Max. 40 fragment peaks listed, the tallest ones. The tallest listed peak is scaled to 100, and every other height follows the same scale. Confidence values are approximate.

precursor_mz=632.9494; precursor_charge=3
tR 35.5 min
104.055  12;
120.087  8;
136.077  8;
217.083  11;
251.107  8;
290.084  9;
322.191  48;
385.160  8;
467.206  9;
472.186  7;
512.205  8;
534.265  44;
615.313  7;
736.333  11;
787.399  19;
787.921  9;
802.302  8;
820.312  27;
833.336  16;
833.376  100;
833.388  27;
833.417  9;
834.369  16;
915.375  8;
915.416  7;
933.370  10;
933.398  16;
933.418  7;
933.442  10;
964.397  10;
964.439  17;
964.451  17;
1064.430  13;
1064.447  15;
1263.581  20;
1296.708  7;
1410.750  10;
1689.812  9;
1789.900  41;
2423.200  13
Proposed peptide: EC[+57.0215]LSSADGIMPSDPDFR (prob. 0.90)
Calculated mass: 1895.8030 Da
Mass error: +12.3 ppm
Backbone bonds with an ion: 7 of 16
Observed mass: 1895.826 Da
Fragment matches: 104.055 = imm(M), 290.084 = b2+, 322.191 = y2+, 385.160 = b3-H2O+, 472.186 = b4-H2O+, 534.265 = y4+, 736.333 = y6+, 802.302 = b8-H2O+, 820.312 = b8+, 833.376 = y7+, 915.375 = b9-H2O+, 933.398 = b9+, 1064.447 = b10+

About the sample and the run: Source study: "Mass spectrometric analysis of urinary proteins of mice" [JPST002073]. Organism: Mus musculus. The study identifies urinary proteins that rise when proximal tubular endocytic uptake via megalin is lost. Urine from conditional megalin knockout mice was compared with control mice, and urine from cilastatin-treated C57BL/6J mice with vehicle-treated mice, with four mice per group and two injections per sample. Recorded for this sample: material: urine. Enzyme used for proteolysis: trypsin. Mass spectrometer: TripleTOF 5600.